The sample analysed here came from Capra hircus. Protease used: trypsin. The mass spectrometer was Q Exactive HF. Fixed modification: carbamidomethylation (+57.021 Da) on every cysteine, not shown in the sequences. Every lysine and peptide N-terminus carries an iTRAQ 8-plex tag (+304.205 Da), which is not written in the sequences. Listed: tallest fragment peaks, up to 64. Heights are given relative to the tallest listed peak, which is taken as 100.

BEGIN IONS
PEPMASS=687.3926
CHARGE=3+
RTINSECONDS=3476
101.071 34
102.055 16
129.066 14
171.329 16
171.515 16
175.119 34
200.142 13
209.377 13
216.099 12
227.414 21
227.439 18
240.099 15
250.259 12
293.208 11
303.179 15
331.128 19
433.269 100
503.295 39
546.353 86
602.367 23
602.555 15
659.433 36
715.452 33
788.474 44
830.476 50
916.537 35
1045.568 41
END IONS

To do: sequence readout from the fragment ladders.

The neutral mass is 2059.156 Da for the 3+ precursor at m/z 687.3926.

The y series goes from the C-terminus, and its starting value is water plus a proton (19.018):
y1 175.119: +156.101 = R
y2 303.179: +128.060 = Q
y4 503.295: +200.116 = possibly L/I + S, or T + V (order not shown)
y5 602.367: +99.072 = V
y6 715.452: +113.085 = L/I
y7 830.476: +115.024 = D
y9 1045.568: +215.092 = possibly N + T, or Q + S (order not shown)
The last y ion falls 1014.60 short of MH+, which corresponds to a stretch that the mass alone does not identify

b ions in order from the N-terminus, measured from a proton (1.007):
b1 433.269: +432.262 = Q with the terminal +304.21
b2 546.353: +113.084 = L/I
b3 659.433: +113.080 = L/I
b4 788.474: +129.041 = E
b5 916.537: +128.063 = Q

Given the precursor mass, the b ion at 916.537 and the y ion at 1045.568 break bonds that are 99.07 apart: V

Together the steps give QLLEQV[215.092]DLV[200.116]QR, with each open stretch written as its mass. Read L as L or I.

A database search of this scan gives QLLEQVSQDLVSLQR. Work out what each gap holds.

SQ accounts for the 215.092 gap (calc. 215.091).
SL accounts for the 200.116 gap (calc. 200.116).
Total: 2059.158 Da calculated, 2059.156 Da from the precursor.

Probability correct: 99%
Labelled peaks:
imm Q	101.071
imm E	102.055
y1	175.119
internal-SQ	216.099
y2	303.179
internal-SQD	331.128
b1	433.269
y4	503.295
b2	546.353
y5	602.367
b3	659.433
y6	715.452
b4	788.474
y7	830.476
b5	916.537
y9	1045.568